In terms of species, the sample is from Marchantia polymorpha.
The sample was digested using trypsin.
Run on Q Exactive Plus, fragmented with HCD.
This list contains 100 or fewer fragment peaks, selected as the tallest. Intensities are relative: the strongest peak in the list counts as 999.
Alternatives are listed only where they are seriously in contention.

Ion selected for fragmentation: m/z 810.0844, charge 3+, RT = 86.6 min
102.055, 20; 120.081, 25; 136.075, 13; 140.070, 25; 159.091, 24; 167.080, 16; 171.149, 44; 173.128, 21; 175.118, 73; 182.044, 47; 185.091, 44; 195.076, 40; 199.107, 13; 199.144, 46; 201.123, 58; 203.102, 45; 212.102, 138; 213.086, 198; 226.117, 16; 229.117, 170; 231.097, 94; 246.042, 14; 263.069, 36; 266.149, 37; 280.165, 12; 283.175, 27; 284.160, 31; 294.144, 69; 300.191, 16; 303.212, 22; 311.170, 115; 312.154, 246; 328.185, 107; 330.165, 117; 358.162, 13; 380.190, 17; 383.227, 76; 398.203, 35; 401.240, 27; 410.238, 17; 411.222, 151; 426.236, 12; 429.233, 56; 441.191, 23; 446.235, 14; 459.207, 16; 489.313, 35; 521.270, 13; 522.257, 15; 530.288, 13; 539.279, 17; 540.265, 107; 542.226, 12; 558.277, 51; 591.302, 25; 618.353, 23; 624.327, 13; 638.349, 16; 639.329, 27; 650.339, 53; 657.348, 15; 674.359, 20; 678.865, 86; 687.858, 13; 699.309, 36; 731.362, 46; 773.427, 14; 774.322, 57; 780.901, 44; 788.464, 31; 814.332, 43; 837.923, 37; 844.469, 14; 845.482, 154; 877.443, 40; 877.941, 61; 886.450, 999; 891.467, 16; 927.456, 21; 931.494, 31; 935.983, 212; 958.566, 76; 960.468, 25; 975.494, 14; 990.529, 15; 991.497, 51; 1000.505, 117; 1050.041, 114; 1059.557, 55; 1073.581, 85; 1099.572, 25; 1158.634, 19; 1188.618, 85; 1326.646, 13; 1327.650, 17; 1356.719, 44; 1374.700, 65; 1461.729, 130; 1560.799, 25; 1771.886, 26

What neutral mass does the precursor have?
Computed: 2427.231 Da. Method: (m/z − 1.00728) × 3.

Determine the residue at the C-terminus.
That is arginine (R).

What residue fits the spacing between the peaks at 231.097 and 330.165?
Gap 99.068: valine (V), residue mass 99.068.

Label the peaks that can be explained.
y(1)+	175.118
y(2)+	303.212
y(4)+	489.313
y(5)+	618.353
y(7)+	788.464
y(8)+	845.482
y(9)+	958.566
y(11)+	1188.618
y(12)+	1374.700
y(12)++	687.858
y(13)+	1461.729
y(13)++	731.362
y(14)+	1560.799
y(14)++	780.901
y(15)++	837.923
y(16)+	1771.886
y(16)++	886.450
y(17)++	935.983
y(18)++	1000.505
y(19)++	1050.041
y(20)++	1099.572
b(2)+	231.097
b(3)+	330.165
b(4)+	429.233
b(5)+	558.277
b(6)+	657.348
y(16)-H2O++	877.443
y(16)-NH3++	877.941
y(18)-H2O++	991.497
b(2)-H2O+	213.086
b(3)-H2O+	312.154
b(4)-H2O+	411.222
b(5)-H2O+	540.265
b(6)-H2O+	639.329
a(1)+	102.055
a(2)+	203.102
a(4)+	401.240
internal VV-CO	171.149
internal TV-CO	173.128
internal VV	199.144
internal TV	201.123
internal PN	212.102
internal VE	229.117
internal TVV	300.191
internal VPN	311.170
internal VVE	328.185
internal PNVS	398.203
internal VPNV	410.238
internal PNVSWD	699.309
imm W	159.091

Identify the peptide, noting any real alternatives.
ETVVEVPNVSWDDIGGLESVKR
Conf.: confident